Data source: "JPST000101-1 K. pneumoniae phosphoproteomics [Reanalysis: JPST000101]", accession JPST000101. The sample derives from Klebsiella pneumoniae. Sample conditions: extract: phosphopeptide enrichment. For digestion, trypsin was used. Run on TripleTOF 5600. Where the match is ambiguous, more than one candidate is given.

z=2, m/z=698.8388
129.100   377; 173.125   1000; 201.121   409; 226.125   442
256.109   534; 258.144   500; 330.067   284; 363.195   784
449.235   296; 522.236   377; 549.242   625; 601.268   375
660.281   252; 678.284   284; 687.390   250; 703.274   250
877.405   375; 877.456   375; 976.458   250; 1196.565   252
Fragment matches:
ion	m/z
y5+	549.24
y6+	678.28
y8+	877.41
y9+	976.46
y11+	1196.57
b2+	201.12
b3+	258.14
y6-H2O+	660.28
a2+	173.13
Candidate: SLGYVAQEGESEK
Confidence: 99%
PTMs: none
Chemical formula: C59H93N15O24
Monoisotopic mass: 1395.6518 Da
Error: +8.1 ppm
Matched intensity: 48%
Cleavages seen: 6 of 12
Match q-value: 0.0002
Measured neutral mass: 1395.663 Da